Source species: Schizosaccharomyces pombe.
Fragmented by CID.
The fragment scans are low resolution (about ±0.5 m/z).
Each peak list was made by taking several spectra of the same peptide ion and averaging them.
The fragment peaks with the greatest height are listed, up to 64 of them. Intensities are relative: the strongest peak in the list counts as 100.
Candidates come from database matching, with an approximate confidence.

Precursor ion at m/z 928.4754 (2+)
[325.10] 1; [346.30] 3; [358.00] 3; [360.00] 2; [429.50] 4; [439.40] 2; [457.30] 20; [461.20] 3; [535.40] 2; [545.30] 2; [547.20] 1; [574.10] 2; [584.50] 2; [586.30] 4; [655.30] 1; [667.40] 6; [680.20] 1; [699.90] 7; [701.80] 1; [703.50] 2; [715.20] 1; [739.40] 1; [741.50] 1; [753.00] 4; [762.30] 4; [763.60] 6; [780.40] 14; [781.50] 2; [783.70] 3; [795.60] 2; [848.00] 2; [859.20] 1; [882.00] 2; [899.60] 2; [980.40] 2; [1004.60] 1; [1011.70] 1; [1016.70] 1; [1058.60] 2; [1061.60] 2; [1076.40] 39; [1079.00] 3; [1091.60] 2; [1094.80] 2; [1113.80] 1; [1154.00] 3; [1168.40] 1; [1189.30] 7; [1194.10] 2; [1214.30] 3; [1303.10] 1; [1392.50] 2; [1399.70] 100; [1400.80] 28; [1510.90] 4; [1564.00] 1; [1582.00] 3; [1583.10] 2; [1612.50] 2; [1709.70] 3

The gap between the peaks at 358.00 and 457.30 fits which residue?
The distance between the peaks is 99.30, which fits the residue mass of valine (V), 99.07.

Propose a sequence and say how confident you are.
DQNVPLLFPEEIDAQK
Estimated confidence: high
Other possibilities: nothing close

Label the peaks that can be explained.
  346.30 y3
  358.00 b3
  457.30 b4
  461.20 y4
  574.10 y5
  586.30 y10-H2O²⁺
  667.40 b6
  703.50 y6
  762.30 b7-H2O
  763.60 b7-NH3
  780.40 b7
  781.50 b7+i
  1058.60 y9-H2O
  1076.40 y9
  1399.70 y12
  1400.80 y12+i
  1510.90 b13
  1582.00 b14
  1583.10 b14+i
  1709.70 b15

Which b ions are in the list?
b3, b4, b6, b7, b13, b14 and b15.

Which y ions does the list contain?
y3, y4, y5, y6, y9 and y12.

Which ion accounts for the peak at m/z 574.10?
The m/z 574.10 peak is y5, meaning the last 5 residues (IDAQK), charge 1+.